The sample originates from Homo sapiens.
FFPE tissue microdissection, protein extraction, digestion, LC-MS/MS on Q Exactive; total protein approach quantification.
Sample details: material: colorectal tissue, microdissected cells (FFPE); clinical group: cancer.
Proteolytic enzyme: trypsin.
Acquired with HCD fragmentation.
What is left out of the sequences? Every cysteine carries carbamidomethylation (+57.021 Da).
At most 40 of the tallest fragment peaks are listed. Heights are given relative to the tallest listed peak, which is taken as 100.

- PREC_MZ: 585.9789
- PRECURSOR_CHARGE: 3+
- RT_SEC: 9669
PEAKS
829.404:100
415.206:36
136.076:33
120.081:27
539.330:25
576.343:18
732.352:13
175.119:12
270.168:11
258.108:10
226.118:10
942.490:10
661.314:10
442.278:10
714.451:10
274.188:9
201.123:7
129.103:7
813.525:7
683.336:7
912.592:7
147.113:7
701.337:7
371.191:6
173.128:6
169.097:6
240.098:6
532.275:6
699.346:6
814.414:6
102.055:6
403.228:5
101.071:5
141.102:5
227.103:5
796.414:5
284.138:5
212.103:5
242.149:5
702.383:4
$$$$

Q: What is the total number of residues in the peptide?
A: Residues: 16.

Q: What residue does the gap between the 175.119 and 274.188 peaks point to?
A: The gap is 99.069, which matches valine (V), residue mass 99.068.

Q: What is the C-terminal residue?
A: The residue is arginine (R).

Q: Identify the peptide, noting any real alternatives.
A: GSVSLEQILPAEEEVR
Chance of being right: 99%

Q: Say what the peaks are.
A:
| m/z | ion |
|---|---|
| 175.119 | y1 |
| 274.188 | y2 |
| 403.228 | y3 |
| 532.275 | y4 |
| 661.314 | y5 |
| 732.352 | y6 |
| 829.404 | y7 |
| 415.206 | y7^2+ |
| 942.490 | y8 |
| 226.118 | b3-18 |
| 683.336 | b7-18 |
| 796.414 | b8-18 |
| 141.102 | PA-28 internal |
| 169.097 | PA internal |
| 173.128 | SL-28 internal |
| 201.123 | SL internal |
| 240.098 | EQ-18 internal |
| 242.149 | QI internal |
| 258.108 | EQ internal |
| 371.191 | LEQ internal |
| 101.071 | imm(Q) |
| 102.055 | imm(E) |

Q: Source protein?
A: Dual specificity protein phosphatase 4 (DUSP4, Q13115), residues 79 to 94.

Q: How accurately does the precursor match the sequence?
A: Against the calculated m/z of 585.9756, the error is +5.6 ppm.